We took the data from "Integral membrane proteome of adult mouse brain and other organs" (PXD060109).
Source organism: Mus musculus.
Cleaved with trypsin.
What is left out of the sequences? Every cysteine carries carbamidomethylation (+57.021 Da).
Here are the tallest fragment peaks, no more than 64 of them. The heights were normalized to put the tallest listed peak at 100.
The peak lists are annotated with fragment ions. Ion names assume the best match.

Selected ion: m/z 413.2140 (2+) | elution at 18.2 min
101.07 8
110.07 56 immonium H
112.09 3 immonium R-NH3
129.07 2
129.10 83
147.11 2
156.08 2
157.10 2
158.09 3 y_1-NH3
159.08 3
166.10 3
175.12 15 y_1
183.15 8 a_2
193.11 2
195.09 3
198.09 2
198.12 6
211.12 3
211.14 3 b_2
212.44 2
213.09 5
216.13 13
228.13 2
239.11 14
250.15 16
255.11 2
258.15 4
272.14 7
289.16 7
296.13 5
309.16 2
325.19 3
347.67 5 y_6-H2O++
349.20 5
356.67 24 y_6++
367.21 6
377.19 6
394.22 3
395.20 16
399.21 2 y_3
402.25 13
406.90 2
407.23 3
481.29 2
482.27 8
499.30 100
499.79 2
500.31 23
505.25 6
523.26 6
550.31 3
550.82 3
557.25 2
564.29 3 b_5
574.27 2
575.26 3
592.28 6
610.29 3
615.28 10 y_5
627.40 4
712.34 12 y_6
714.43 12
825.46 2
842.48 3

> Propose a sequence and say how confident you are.
IPDTHSR - 90%
Likely also present: HTGVQSKPINR [z=3] - 239.11 -> b_2; 289.16 -> y_2; 296.13 -> b_3; 395.20 -> b_4; 402.25 -> y_3; 499.30 -> y_4; 523.26 -> b_5; 610.29 -> b_6; 714.43 -> y_6; 842.48 -> y_7